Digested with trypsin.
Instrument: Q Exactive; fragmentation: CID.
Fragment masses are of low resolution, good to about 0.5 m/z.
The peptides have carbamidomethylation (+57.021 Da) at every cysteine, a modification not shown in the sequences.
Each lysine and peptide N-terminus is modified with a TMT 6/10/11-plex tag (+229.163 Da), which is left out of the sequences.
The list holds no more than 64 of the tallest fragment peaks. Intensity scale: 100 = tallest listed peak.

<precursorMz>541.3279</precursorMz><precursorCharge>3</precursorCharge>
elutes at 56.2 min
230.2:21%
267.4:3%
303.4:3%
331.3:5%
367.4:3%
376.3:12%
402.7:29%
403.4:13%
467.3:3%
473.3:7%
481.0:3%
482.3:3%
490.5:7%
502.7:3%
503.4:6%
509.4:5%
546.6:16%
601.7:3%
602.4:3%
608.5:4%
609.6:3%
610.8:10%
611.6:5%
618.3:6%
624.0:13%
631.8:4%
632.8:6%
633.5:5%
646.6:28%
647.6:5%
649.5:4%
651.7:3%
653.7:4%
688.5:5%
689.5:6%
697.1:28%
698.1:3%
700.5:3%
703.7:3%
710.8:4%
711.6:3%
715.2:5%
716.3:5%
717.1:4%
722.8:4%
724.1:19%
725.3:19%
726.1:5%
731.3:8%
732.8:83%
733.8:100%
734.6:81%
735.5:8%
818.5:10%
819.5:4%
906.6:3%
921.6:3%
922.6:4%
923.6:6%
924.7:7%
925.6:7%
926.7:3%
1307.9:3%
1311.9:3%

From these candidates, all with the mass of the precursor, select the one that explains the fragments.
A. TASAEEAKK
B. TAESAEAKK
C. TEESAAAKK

TAESAEAKK, labeled B.

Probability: 99%
Matched peaks:
  376.3 y1
  733.8 y2
  546.6 y6++
  610.8 y7++
  646.6 y8++
  331.3 b1
  618.3 b4
  689.5 b5
  818.5 b6
  624.0 b8++
  303.4 a1
  402.7 b2 or y3++
  819.5 b6 M+1